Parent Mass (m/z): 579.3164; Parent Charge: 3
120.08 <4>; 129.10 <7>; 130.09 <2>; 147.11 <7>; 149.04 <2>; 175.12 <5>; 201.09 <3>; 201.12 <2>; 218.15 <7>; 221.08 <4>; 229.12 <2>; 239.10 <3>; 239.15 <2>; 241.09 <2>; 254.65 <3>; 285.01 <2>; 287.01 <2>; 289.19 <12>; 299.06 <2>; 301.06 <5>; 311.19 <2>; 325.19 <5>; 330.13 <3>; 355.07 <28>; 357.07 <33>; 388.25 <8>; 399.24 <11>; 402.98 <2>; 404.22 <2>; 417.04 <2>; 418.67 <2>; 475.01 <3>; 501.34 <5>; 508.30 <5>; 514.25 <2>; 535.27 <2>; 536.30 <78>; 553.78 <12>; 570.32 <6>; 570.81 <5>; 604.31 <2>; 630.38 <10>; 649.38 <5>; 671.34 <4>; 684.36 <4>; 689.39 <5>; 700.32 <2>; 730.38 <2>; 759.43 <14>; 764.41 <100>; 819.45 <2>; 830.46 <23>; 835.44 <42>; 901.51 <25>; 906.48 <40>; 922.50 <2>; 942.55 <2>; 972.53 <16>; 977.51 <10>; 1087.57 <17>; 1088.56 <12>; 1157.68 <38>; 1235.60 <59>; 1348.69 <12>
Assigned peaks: [(147.11, "y1 +K"), (218.15, "y2 +A"), (289.19, "y3 +A"), (388.25, "y4 +V"), (501.34, "y5 +L"), (630.38, "y6 +E"), (759.43, "y7 +E"), (830.46, "y8 +A"), (901.51, "y9 +A"), (972.53, "y10 +A"), (1087.57, "y11 +D"), (399.24, "b3 +RLE"), (536.30, "b4 +H"), (649.38, "b5 +I"), (325.19, "b5++"), (764.41, "b6 +D"), (835.44, "b7 +A"), (906.48, "b8 +A"), (977.51, "b9 +A"), (553.78, "b10++ +E"), (1235.60, "b11 +E"), (1348.69, "b12 +L"), (129.10, "y1-H2O"), (130.09, "y1-NH3"), (201.12, "y2-NH3"), (1088.56, "b10-H2O"), (508.30, "a4"), (201.09, "internal AE"), (229.12, "internal ID"), (330.13, "internal AEE")]
Leading candidate: RLEHIDAAAEELVAAK [near certain]
Modifications: none; Calculated monoisotopic mass: 1734.9264 Da; Precursor mass error: +0.5 ppm; Matched intensity: 75%; Cleavages seen: 13 of 15; Neutral mass: 1734.927 Da; Stretches of unproven order: R1-E3

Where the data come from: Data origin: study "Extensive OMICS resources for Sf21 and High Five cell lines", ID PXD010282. Species in the dataset: Spodoptera frugiperda and Trichoplusia ni. Sample conditions: strain: High Five; material: cells; extract: tryptic peptides, high pH reversed-phase prefractionated; method: MaxQuant Andromeda peak list, HCD FTMS. Protein digestion was performed with trypsin. The peak lists were processed by MaxQuant, which moves fragments of known charge to their 1+ m/z.